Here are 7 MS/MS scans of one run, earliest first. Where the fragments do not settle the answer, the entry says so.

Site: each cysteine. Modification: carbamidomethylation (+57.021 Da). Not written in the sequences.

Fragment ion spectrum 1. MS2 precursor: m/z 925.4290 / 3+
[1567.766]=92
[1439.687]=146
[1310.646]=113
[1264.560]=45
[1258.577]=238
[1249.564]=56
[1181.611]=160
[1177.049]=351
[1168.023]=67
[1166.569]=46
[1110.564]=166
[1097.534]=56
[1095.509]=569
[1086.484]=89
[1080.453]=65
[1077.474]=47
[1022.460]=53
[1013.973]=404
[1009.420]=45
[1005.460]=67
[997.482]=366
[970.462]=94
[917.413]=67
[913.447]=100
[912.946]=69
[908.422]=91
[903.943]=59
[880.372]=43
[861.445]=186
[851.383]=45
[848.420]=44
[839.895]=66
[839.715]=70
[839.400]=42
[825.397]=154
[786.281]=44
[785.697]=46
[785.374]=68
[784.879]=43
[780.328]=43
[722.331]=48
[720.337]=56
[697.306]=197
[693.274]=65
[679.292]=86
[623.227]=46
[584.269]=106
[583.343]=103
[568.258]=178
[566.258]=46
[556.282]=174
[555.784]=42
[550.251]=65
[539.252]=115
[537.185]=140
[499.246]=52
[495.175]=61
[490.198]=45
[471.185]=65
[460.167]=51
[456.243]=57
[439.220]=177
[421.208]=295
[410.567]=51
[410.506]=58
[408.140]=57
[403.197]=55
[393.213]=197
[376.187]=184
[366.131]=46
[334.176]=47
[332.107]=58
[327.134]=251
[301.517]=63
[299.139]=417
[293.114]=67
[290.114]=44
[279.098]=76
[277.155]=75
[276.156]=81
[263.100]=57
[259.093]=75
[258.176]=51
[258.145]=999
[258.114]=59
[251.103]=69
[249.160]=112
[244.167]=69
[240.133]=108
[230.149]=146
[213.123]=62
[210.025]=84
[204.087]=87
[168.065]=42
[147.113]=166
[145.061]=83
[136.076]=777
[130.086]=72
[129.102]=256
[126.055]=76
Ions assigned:
| m/z | ion |
|---|---|
| 147.11 | y(1) |
| 276.16 | y(2) |
| 439.22 | y(3) |
| 568.26 | y(4) |
| 697.31 | y(5) |
| 825.40 | y(6) |
| 997.48 | y(8) |
| 499.25 | y(8)(2+) |
| 1110.56 | y(9) |
| 555.78 | y(9)(2+) |
| 1181.61 | y(10) |
| 1310.65 | y(11) |
| 1439.69 | y(12) |
| 720.34 | y(12)(2+) |
| 1567.77 | y(13) |
| 848.42 | y(14)(2+) |
| 912.95 | y(15)(2+) |
| 970.46 | y(16)(2+) |
| 1013.97 | y(17)(2+) |
| 1095.51 | y(18)(2+) |
| 1177.05 | y(19)(2+) |
| 1258.58 | y(20)(2+) |
| 145.06 | b(2) |
| 258.15 | b(3) |
| 421.21 | b(4) |
| 584.27 | b(5) |
| 1168.02 | b(20)(2+) |
| 1249.56 | b(21)(2+) |
| 129.10 | y(1)-H2O |
| 130.09 | y(1)-NH3 |
| 550.25 | y(4)-H2O |
| 679.29 | y(5)-H2O |
| 908.42 | y(7)-H2O |
| 903.94 | y(15)-H2O(2+) |
| 1005.46 | y(17)-NH3(2+) |
| 1086.48 | y(18)-H2O(2+) |
| 240.13 | b(3)-H2O |
| 403.20 | b(4)-H2O |
| 566.26 | b(5)-H2O |
| 880.37 | b(15)-NH3(2+) |
| 230.15 | a(3) |
| 393.21 | a(4) |
| 249.16 | internal-IY-CO |
| 251.10 | internal-YS |
| 259.09 | internal-EE |
| 277.16 | internal-IY |
| 293.11 | internal-EY |
| 299.14 | internal-YY-CO |
| 327.13 | internal-YY |
| 332.11 | internal-SDE |
| 334.18 | internal-GIY |
| 366.13 | internal-YSD |
| 460.17 | internal-SDEQ |
| 490.20 | internal-YYY |
| 495.18 | internal-YSDE |
| 136.08 | immonium Y |
| 556.28 | y(9)(2+)+i |
| 913.45 | y(15)(2+)+i |
Shortlist:
  SGIYYYSDEQKEEALATKEEYEK selected as M+1 | confident

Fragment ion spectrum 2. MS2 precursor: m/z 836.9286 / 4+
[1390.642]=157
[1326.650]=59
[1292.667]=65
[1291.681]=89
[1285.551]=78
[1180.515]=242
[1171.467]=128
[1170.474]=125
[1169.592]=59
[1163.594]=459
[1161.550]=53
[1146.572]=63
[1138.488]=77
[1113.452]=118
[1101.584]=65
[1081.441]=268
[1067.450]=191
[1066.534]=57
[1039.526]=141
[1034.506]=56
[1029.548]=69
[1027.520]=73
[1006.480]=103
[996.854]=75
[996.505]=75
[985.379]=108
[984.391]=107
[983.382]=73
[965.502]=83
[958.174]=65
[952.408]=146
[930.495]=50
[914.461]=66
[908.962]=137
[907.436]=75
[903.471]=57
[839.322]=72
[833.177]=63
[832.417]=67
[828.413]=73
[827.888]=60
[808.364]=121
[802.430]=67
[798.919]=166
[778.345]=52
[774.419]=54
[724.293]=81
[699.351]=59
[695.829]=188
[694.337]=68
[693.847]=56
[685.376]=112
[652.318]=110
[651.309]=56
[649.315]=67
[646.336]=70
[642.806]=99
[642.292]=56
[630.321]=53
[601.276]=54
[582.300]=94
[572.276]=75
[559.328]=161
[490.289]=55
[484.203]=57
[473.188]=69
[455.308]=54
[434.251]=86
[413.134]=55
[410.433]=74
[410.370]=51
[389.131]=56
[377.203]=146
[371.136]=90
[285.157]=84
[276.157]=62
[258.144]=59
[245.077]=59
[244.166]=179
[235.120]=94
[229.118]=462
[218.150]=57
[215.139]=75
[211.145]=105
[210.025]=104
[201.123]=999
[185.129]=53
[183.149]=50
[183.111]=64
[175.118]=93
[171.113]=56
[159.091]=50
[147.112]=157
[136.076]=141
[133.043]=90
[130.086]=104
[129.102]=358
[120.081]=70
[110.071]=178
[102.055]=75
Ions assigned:
| m/z | ion |
|---|---|
| 147.11 | y(1) |
| 276.16 | y(2) |
| 377.20 | y(3) |
| 490.29 | y(4) |
| 903.47 | y(8) |
| 1066.53 | y(9) |
| 1163.59 | y(10) |
| 582.30 | y(10)(2+) |
| 1291.68 | y(11) |
| 646.34 | y(11)(2+) |
| 798.92 | y(14)(2+) |
| 908.96 | y(16)(2+) |
| 965.50 | y(17)(2+) |
| 1169.59 | y(21)(2+) |
| 229.12 | b(2) |
| 473.19 | b(4) |
| 1006.48 | b(8) |
| 572.28 | b(9)(2+) |
| 651.31 | b(11)(2+) |
| 914.46 | b(24)(3+) |
| 129.10 | y(1)-H2O |
| 130.09 | y(1)-NH3 |
| 258.14 | y(2)-H2O |
| 1146.57 | y(10)-NH3 |
| 642.29 | b(11)-H2O(2+) |
| 201.12 | a(2) |
| 832.42 | p-NH3(4+) |
| 285.16 | internal-GNL |
| 434.25 | internal-PHAK |
| 102.06 | immonium E |
| 110.07 | immonium H |
| 136.08 | immonium Y |
Shortlist:
  DLEDYKIEHGTIIGYPHAKPYEGNLLTEK selected as M+1 | confident

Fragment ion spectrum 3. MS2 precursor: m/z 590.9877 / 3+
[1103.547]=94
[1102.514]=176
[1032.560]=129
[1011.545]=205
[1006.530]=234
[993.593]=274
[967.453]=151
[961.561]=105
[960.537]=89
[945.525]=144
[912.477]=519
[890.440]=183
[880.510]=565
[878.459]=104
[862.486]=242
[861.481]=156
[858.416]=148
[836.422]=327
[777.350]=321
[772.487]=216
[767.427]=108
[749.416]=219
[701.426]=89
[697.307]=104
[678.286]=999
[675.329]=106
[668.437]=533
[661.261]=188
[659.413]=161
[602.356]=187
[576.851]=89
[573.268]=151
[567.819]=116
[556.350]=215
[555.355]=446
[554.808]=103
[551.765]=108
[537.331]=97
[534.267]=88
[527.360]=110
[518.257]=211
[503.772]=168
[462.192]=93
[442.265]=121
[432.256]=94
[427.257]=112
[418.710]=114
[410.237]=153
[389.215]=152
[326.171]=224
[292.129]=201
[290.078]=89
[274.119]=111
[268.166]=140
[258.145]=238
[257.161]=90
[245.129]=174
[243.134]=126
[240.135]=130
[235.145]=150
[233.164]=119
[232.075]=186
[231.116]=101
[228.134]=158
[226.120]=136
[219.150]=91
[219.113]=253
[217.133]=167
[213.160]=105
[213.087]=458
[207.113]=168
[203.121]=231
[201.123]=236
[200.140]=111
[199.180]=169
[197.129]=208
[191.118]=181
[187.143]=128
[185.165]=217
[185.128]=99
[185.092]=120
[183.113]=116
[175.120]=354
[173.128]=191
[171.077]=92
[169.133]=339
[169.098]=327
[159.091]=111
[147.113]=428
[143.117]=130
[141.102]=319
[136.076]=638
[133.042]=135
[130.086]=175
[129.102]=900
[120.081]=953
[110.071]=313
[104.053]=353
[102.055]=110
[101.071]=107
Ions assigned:
| m/z | ion |
|---|---|
| 147.11 | y(1) |
| 389.22 | y(3) |
| 518.26 | y(4) |
| 678.29 | y(5) |
| 777.35 | y(6) |
| 890.44 | y(7) |
| 1102.51 | y(9) |
| 551.77 | y(9)(2+) |
| 200.14 | b(2) |
| 442.27 | b(4) |
| 555.36 | b(5) |
| 668.44 | b(6) |
| 880.51 | b(8) |
| 993.59 | b(9) |
| 129.10 | y(1)-H2O |
| 130.09 | y(1)-NH3 |
| 257.16 | y(2)-H2O |
| 258.15 | y(2)-NH3 |
| 661.26 | y(5)-NH3 |
| 183.11 | b(2)-NH3 |
| 537.33 | b(5)-H2O |
| 326.17 | internal-LPD |
| 427.26 | internal-ALEI |
| 101.07 | immonium Q |
| 102.06 | immonium E |
| 133.04 | immonium C(cam) |
Shortlist:
  KALEILPDLVCENQK selected as M+1 | confident

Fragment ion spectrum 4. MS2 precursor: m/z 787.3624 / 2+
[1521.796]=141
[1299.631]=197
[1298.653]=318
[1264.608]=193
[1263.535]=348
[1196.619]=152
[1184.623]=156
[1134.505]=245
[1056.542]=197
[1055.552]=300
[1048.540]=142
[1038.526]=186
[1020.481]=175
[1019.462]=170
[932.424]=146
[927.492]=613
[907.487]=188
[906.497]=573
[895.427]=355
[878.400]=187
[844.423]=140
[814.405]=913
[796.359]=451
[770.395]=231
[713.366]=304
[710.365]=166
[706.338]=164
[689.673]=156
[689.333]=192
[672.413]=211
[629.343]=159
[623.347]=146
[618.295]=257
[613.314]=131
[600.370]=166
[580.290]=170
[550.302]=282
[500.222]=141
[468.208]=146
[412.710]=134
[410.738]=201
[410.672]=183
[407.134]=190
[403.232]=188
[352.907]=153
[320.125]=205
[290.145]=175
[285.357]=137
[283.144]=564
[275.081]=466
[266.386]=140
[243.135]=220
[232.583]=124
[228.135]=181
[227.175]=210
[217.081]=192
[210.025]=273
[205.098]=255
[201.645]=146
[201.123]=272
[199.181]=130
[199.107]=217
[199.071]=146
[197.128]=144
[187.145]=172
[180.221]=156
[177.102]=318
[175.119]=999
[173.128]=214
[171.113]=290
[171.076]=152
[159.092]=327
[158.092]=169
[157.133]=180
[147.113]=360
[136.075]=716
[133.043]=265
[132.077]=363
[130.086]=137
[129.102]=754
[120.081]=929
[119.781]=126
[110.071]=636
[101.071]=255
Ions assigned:
| m/z | ion |
|---|---|
| 175.12 | y(1) |
| 290.15 | y(2) |
| 403.23 | y(3) |
| 550.30 | y(4) |
| 713.37 | y(5) |
| 814.41 | y(6) |
| 927.49 | y(7) |
| 1055.55 | y(8) |
| 1298.65 | y(10) |
| 275.08 | b(2) |
| 158.09 | y(1)-NH3 |
| 1038.53 | y(8)-NH3 |
| 101.07 | immonium Q |
| 120.08 | immonium F |
| 133.04 | immonium C(cam) |
| 136.08 | immonium Y |
Shortlist:
  NCDQQITYFLDR selected as M+1 | confident

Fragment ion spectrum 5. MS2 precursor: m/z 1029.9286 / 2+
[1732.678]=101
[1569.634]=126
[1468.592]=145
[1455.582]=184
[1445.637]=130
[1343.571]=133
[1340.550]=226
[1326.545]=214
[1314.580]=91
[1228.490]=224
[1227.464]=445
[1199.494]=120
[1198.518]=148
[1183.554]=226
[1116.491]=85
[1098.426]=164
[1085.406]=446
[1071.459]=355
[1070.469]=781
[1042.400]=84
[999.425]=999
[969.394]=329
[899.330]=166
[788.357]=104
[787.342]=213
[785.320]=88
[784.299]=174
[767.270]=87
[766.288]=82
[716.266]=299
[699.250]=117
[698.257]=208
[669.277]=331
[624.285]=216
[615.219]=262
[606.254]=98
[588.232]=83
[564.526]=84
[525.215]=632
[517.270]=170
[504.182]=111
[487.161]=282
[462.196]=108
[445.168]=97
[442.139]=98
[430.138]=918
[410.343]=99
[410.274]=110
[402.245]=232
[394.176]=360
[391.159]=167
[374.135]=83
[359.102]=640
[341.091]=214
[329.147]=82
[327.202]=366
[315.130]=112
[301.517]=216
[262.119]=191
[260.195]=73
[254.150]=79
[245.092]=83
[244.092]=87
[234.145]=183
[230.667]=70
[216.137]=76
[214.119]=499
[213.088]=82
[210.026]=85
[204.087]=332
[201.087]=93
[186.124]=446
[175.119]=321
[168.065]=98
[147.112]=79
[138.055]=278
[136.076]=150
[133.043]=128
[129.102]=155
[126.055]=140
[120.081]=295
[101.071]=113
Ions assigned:
| m/z | ion |
|---|---|
| 147.11 | y(1) |
| 234.15 | y(2) |
| 394.18 | y(3) |
| 525.22 | y(4) |
| 624.29 | y(5) |
| 787.34 | y(6) |
| 999.43 | y(8) |
| 1070.47 | y(9) |
| 1183.55 | y(10) |
| 1343.57 | y(11) |
| 359.10 | b(3) |
| 430.14 | b(4) |
| 487.16 | b(5) |
| 615.22 | b(6) |
| 716.27 | b(7) |
| 129.10 | y(1)-H2O |
| 216.14 | y(2)-H2O |
| 1326.55 | y(11)-NH3 |
| 341.09 | b(3)-H2O |
| 698.26 | b(7)-H2O |
| 1042.40 | b(10)-H2O |
| 133.04 | a(1) |
| 213.09 | internal-PD |
| 606.25 | internal-PDYVM |
| 766.29 | internal-PDYVMC |
| 101.07 | immonium Q |
| 136.08 | immonium Y |
Shortlist:
  CTN[Ammonia-loss]AGQTCIAPDYVMCSK | likely

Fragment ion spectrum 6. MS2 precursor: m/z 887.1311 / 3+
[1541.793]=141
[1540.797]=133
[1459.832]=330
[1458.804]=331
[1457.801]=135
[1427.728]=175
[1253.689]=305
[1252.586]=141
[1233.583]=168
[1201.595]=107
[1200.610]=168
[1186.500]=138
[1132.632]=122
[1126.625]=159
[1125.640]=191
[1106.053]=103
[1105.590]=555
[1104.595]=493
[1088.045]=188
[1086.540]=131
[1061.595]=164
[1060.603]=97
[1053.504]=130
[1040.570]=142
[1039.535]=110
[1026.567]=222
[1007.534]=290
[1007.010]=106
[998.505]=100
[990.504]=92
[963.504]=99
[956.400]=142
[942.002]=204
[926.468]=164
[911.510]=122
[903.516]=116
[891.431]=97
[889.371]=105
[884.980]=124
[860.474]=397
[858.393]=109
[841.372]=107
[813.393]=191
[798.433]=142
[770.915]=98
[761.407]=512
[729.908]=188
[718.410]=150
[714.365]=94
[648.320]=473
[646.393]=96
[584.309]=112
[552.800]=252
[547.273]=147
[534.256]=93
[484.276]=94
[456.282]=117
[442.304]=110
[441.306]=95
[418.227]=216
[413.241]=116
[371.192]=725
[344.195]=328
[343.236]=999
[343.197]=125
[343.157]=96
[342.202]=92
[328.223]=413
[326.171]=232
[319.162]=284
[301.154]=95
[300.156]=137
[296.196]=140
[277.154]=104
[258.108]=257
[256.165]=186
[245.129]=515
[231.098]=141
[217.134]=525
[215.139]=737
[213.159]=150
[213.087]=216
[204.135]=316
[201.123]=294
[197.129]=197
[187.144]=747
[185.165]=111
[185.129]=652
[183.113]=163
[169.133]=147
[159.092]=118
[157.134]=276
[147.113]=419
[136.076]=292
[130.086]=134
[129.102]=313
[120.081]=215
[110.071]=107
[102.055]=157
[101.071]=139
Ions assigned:
| m/z | ion |
|---|---|
| 147.11 | y(1) |
| 343.24 | y(3) |
| 442.30 | y(4) |
| 646.39 | y(6) |
| 903.52 | y(9) |
| 1040.57 | y(10) |
| 1200.61 | y(11) |
| 1427.73 | y(14) |
| 714.37 | y(14)(2+) |
| 770.92 | y(15)(2+) |
| 942.00 | y(19)(2+) |
| 1088.05 | y(21)(2+) |
| 185.13 | b(2) |
| 256.17 | b(3) |
| 371.19 | b(4) |
| 484.28 | b(5) |
| 1007.01 | b(20)(2+) |
| 129.10 | y(1)-H2O |
| 130.09 | y(1)-NH3 |
| 157.13 | a(2) |
| 343.20 | a(4) |
| 456.28 | a(5) |
| 258.11 | internal-AAD |
| 296.20 | internal-VPV |
| 300.16 | internal-ADI |
| 344.20 | internal-FVP |
| 102.06 | immonium E |
| 110.07 | immonium H |
| 120.08 | immonium F |
| 136.08 | immonium Y |
Shortlist:
  LAADIYEN[Deamidated]GGILGAVCHGTVGFVPVK selected as M+1 | likely
  LAADIYENGGILGAVCHGTVGFVPVK selected as M+2 | unlikely

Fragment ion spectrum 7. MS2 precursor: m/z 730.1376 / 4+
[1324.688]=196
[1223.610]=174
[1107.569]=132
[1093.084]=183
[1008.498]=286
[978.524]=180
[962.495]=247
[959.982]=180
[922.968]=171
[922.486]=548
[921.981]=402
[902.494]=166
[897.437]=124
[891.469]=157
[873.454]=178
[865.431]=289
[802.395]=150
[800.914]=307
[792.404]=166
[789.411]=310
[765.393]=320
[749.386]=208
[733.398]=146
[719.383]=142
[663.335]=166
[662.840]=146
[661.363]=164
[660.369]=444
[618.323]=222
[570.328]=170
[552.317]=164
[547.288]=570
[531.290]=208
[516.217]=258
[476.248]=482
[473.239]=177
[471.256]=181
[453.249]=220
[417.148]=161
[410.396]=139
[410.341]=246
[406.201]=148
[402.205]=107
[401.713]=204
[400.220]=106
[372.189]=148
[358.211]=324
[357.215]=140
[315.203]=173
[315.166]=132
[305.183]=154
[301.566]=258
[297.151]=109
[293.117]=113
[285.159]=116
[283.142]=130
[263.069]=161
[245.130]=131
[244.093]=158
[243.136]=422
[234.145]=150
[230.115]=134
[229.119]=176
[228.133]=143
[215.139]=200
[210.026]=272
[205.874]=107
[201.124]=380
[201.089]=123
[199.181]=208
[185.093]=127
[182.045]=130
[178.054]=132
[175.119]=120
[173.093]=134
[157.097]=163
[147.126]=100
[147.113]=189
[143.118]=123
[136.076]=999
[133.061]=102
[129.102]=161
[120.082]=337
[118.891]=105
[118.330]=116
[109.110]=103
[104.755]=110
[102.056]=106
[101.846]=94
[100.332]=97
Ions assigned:
| m/z | ion |
|---|---|
| 147.11 | y(1) |
| 234.15 | y(2) |
| 305.18 | y(3) |
| 476.25 | y(5) |
| 547.29 | y(6) |
| 660.37 | y(7) |
| 789.41 | y(8) |
| 902.49 | y(9) |
| 1223.61 | y(12) |
| 1324.69 | y(13) |
| 662.84 | y(13)(2+) |
| 719.38 | y(14)(2+) |
| 800.91 | y(15)(2+) |
| 865.43 | y(16)(2+) |
| 921.98 | y(17)(2+) |
| 978.52 | y(18)(2+) |
| 1093.08 | y(21)(2+) |
| 157.10 | b(2) |
| 228.13 | b(3) |
| 400.22 | b(5) |
| 471.26 | b(6) |
| 570.33 | b(7) |
| 733.40 | b(8) |
| 891.47 | b(10) |
| 962.50 | b(11) |
| 402.21 | y(4)-NH3 |
| 230.12 | y(5)-NH3(2+) |
| 792.40 | y(15)-NH3(2+) |
| 453.25 | b(6)-H2O |
| 552.32 | b(7)-H2O |
| 873.45 | b(10)-H2O |
| 129.10 | a(2) |
| 173.09 | internal-AT |
| 215.14 | internal-LT |
| 243.14 | internal-LE |
| 315.17 | internal-ATAA |
| 406.20 | internal-LEY |
| 102.06 | immonium E |
| 136.08 | immonium Y |
| 922.49 | y(17)(2+)+i |
Shortlist:
  VGATAAVYSAAILEYLTAEVLELAGNASK and a sodium ion in place of a proton (+21.982 Da), position not fixed by the fragments | probable

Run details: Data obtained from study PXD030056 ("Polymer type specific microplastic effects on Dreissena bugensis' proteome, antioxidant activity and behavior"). The sample was prepared from Dreissena rostriformis bugensis. Sample details: material: digestive gland. Digest: trypsin. Instrument for these spectra: Q Exactive HF-X.